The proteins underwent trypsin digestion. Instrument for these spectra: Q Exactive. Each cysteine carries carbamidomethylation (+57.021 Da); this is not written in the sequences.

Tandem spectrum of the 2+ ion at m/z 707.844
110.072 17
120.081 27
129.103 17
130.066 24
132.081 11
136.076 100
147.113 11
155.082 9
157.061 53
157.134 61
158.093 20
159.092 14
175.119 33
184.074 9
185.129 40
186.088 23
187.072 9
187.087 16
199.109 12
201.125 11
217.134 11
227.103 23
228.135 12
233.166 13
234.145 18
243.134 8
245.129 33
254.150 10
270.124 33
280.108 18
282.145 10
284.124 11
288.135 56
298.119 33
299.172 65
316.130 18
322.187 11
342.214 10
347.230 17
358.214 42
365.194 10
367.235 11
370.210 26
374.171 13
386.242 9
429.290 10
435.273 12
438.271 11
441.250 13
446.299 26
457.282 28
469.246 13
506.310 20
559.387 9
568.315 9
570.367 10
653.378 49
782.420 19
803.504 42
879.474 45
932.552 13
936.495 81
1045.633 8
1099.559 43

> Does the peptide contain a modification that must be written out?
Nope.

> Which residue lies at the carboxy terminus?
Residue: arginine (R).

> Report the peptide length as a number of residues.
Residues: 11.

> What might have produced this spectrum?
EWYGPEFALFR
Assignment confidence: confident, 99%
Other candidates: none

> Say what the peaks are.
m/z 136.076: Imm-Y
m/z 936.495: y8
m/z 288.135: a2
m/z 653.378: y5
m/z 879.474: y7
m/z 1099.559: y9
m/z 298.119: b2-18
m/z 175.119: y1
m/z 120.081: Imm-F
m/z 158.093: y1-17
m/z 506.310: y4
m/z 782.420: y6
m/z 316.130: b2
m/z 159.092: Imm-W
m/z 374.171: int PEF
m/z 435.273: y3
m/z 284.124: int GPE
m/z 322.187: y2